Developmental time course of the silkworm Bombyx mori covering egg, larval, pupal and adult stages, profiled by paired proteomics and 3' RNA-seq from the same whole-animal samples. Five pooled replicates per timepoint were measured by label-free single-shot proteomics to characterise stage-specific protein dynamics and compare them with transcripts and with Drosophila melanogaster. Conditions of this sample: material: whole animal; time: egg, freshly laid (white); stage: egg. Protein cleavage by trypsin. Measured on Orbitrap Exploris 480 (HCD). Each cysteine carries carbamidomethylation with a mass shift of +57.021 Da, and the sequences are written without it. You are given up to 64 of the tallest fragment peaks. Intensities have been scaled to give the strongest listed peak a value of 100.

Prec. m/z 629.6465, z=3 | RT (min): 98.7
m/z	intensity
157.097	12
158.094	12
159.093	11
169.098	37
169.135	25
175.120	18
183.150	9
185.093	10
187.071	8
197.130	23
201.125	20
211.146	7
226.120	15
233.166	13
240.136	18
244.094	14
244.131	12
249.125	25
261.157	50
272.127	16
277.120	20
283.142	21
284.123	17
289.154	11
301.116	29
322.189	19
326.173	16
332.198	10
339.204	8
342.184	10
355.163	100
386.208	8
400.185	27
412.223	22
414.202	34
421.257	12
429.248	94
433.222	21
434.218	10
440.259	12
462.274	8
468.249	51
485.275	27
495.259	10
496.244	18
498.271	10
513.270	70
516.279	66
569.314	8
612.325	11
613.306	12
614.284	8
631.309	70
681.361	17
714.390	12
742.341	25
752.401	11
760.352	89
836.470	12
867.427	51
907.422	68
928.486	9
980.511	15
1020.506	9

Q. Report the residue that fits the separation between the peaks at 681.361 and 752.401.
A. The observed gap, 71.040, agrees with the residue mass of alanine (A), 71.037.

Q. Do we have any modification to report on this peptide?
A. No, nothing to report.

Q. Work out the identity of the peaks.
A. 261.157 y(2), 332.198 y(3), 429.248 y(4), 516.279 y(5), 631.309 y(6), 760.352 y(7), 907.422 y(8), 1020.506 y(9), 157.097 b(2), 272.127 b(3), 400.185 b(4), 513.270 b(5), 681.361 b(7), 752.401 b(8), 867.427 b(9), 980.511 b(10), 412.223 y(4)-NH3, 498.271 y(5)-H2O, 614.284 y(6)-NH3, 742.341 y(7)-H2O, 495.259 b(5)-H2O, 496.244 b(5)-NH3, 244.131 a(3), 485.275 a(5), 169.098 int. PA, 183.150 int. LP-CO, 185.093 int. SP, 187.071 int. AD, 211.146 int. LP, 240.136 int. PAA, 244.094 int. DQ, 249.125 int. FE-CO, 277.120 int. FE, 283.142 int. PAN, 301.116 int. GDQ, 339.204 int. QLP, 355.163 int. PAAD, 414.202 int. GDQL, 468.249 int. PAADL

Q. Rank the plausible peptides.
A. VGDQLPAADLFEDSPANK 0.99

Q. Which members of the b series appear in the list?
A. b2, b3, b4, b5, b7, b8, b9 and b10.

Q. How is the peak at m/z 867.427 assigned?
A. m/z 867.427 is due to b(9), that is, the first 9 residues (VGDQLPAAD), charge 1+.

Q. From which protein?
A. Peroxiredoxin-5 (732921, Q1HQ45), residues 36 to 53.